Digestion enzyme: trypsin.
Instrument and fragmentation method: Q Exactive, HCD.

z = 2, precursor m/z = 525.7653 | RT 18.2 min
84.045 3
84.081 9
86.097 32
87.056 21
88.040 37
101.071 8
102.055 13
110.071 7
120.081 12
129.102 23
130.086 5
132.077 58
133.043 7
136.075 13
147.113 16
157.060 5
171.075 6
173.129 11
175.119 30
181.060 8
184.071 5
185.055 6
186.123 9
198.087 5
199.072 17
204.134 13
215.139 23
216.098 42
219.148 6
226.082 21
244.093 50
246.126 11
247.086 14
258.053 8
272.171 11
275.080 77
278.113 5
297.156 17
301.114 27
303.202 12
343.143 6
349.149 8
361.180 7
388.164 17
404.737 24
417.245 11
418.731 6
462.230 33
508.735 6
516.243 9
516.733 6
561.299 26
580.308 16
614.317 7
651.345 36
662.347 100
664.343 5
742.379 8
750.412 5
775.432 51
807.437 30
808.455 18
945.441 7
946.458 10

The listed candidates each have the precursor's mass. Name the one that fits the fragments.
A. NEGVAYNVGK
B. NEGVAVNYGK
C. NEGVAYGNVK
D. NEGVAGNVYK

A fits best.

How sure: 99%
Assigned peaks: immonium E-H2O at 84.045; immonium K-NH3 at 84.081; a1 at 87.056; immonium E at 102.055; y1-H2O at 129.102; y1-NH3 at 130.086; immonium Y at 136.075; y1 at 147.113; y2-H2O at 186.123; y2 at 204.134; a2 at 216.098; b2-H2O at 226.082; b2 at 244.093; b3 at 301.114; y3 at 303.202; int(AYN) at 349.149; y4 at 417.245; y5 at 580.308; y6 at 651.345; y7 at 750.412; y8 at 807.437